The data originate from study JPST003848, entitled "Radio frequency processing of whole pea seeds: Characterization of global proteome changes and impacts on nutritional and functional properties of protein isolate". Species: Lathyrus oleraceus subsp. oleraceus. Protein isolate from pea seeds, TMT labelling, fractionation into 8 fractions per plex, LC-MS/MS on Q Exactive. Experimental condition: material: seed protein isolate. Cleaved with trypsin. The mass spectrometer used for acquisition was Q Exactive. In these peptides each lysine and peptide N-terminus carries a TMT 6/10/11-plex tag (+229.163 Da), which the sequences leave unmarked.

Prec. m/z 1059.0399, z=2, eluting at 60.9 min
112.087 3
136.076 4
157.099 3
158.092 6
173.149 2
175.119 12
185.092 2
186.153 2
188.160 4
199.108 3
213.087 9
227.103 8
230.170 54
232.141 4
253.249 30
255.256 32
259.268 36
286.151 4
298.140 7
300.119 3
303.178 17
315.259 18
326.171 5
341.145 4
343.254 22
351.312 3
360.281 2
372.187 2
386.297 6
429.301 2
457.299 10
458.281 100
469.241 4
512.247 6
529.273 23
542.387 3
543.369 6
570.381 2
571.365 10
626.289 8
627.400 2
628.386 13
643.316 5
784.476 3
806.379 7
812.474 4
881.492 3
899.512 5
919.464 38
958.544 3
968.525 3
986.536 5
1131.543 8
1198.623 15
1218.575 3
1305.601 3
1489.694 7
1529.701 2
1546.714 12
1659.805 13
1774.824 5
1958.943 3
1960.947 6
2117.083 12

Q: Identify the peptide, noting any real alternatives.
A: LN(deam)IGPSSSPDIYNPEAGR
Estimated confidence: 99%

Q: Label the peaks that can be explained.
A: imm R-NH3 = 112.087, imm Y = 136.076, y1-NH3 = 158.092, y1 = 175.119, int PS = 185.092, int PE-CO = 199.108, int PD = 213.087, int PE = 227.103, whole tag = 230.170, y2 = 232.141, y3-NH3 = 286.151, int PEA = 298.140, int SPD = 300.119, y3 = 303.178, a1 = 315.259, int PDI = 326.171, int NPE = 341.145, b1 = 343.254, b2 = 458.281, y5-NH3 = 512.247, y5 = 529.273, a3 = 543.369, b3 = 571.365, y6-NH3 = 626.289, b4 = 628.386, y6 = 643.316, a6 = 784.476, y7 = 806.379, b6 = 812.474, b7-H2O = 881.492, b7 = 899.512, y8 = 919.464, a8 = 958.544, b8-H2O = 968.525, b8 = 986.536, y10 = 1131.543, b10 = 1198.623, y11 = 1218.575, y12 = 1305.601, y14 = 1489.694, y15 = 1546.714, y16 = 1659.805, y17 = 1774.824, precursor = 2117.083

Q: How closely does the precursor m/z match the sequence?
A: Using the theoretical m/z of 1059.0393, one obtains an error of +0.6 ppm.